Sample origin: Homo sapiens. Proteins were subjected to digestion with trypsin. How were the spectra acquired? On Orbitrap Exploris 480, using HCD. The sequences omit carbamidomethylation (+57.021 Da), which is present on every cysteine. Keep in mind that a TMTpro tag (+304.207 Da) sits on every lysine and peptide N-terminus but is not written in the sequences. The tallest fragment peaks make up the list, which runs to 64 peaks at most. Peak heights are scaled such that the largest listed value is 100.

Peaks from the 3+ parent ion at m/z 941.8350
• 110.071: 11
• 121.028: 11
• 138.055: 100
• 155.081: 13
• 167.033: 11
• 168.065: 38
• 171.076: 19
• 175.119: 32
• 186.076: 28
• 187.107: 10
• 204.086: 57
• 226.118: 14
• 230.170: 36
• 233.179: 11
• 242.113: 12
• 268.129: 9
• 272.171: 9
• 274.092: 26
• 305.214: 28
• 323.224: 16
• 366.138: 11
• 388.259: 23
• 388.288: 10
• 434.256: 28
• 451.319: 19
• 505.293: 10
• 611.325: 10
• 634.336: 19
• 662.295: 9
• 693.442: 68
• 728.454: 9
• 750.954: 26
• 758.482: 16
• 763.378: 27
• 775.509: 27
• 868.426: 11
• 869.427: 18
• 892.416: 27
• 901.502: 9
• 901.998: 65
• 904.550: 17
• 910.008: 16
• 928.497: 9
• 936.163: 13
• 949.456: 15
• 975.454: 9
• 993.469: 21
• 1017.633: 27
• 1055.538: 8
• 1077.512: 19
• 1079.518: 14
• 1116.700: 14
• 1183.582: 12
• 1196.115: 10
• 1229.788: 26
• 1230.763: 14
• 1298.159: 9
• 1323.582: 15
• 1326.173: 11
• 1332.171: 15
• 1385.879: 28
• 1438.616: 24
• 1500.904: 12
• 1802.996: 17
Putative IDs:
#1 EAEEETTNDN(deam)GVLVLEPARK [99%]
Modifications: deamidation on N10
Formula: C108[13C]14H201N27[15N]4O44
Calculated mass: 2822.4795 Da
Mass error: +1.3 ppm
Matched intensity: 40%
Bond coverage: 14 of 19
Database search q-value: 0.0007
Protein match: Cell surface glycoprotein MUC18 (MCAM, P43121)
Location: 293-312
Residues whose order the peaks leave open: T7-D9, G11-V12, P17-R19
Assignments:
* 451.319 = y1
* 775.509 = y4
* 388.259 = y4^2
* 904.550 = y5
* 1017.633 = y6
* 1116.700 = y7
* 1229.788 = y8
* 1385.879 = y10
* 693.442 = y10^2
* 1500.904 = y11
* 750.954 = y11^2
* 434.256 = b1
* 505.293 = b2
* 634.336 = b3
* 763.378 = b4
* 892.416 = b5
* 993.469 = b6
* 1323.582 = b9
* 1438.616 = b10
* 758.482 = y4-NH3
* 975.454 = b6-H2O
* 936.163 = parent-NH3^3
* 305.214 = tag ion